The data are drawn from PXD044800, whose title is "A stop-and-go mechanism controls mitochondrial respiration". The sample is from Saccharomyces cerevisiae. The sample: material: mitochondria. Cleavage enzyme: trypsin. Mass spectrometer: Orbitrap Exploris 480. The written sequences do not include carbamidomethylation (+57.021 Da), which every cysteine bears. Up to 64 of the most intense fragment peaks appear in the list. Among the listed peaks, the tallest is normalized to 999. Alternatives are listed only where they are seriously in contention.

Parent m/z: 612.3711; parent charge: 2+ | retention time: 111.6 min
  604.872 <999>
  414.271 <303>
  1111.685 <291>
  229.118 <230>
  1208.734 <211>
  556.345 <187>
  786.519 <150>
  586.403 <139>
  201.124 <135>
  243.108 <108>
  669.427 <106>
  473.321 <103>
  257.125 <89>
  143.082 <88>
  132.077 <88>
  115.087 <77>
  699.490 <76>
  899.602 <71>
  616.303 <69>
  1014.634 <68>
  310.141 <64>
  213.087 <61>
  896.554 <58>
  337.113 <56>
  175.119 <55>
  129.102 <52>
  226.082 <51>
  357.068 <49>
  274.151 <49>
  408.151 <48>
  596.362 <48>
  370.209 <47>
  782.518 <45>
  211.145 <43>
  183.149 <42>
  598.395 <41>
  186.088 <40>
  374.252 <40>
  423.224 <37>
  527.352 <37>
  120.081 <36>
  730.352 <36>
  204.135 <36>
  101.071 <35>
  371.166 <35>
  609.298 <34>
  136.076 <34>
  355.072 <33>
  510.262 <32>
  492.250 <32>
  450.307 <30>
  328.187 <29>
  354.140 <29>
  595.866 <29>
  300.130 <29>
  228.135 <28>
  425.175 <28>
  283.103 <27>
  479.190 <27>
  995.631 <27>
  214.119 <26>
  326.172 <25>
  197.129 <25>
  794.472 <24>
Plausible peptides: {"VEVNLAAIPLGK": "99%"}
Calculated monoisotopic mass: 1222.7285 Da
Intensity explained: 21%
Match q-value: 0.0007
From protein: Cytochrome b-c1 complex subunit Rieske, mitochondrial (RIP1, P08067)
Residues: 94-105
Order not shown by the fragments: V1-E2, P9-L10, G11-K12
Peak annotations:
204.135  y2
414.271  y4
527.352  y5
598.395  y6
669.427  y7
782.518  y8
896.554  y9
995.631  y10
229.118  b2
328.187  b3
129.102  y1-H2O
201.124  a2
Probable co-eluting peptide: AANQGALPPDLSLIVKAR (3+, m/z 612.02): b2 143.082, y1 175.119, b3 257.125, y3 374.252, y4 473.321, y5 586.403, y6 699.490, y7 786.519, y8 899.602, y9 1014.634, y10 1111.685, y11 1208.734